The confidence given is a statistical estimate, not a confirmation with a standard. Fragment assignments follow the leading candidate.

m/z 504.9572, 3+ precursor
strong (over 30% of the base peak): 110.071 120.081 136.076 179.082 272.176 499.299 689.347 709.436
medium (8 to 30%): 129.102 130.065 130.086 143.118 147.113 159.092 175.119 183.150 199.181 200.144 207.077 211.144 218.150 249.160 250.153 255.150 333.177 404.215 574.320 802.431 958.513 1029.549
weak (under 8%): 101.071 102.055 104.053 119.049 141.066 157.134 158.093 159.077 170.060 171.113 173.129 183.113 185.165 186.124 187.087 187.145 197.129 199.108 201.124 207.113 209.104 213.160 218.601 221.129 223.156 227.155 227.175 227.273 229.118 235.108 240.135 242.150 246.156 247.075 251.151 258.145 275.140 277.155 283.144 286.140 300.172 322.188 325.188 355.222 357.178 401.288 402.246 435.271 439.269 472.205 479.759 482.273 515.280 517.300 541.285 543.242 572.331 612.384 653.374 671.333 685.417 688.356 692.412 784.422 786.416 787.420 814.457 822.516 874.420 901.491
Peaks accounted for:
y1: 175.119
y2: 322.188
y3: 435.271
y4: 572.331
y5: 685.417
y6: 814.457
y7: 901.491
y8: 958.513
y8^2: 479.759
y9: 1029.549
y9^2: 515.280
b2: 227.175
y1-17: 158.093
a2: 199.181
Imm-E: 102.055
Imm-H: 110.071
Imm-F: 120.081
Candidate peptides: {"LLSGIAGSELHIFR": "99%"}
Formula: C69H113N19O19; Theoretical neutral mass: 1511.8460 Da; Precursor mass error: +2.5 ppm; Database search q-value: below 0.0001; Order not fixed by the main ion series: S3-I5
Likely co-fragmented peptide: WLPLPGGLR, charge 2, m/z 504.80; its peaks: b2 300.172, y4 402.246, y5 499.299, y6 612.384, y7 709.436, y8 822.516

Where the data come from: Cleavage enzyme: trypsin. Fragmentation was carried out by HCD.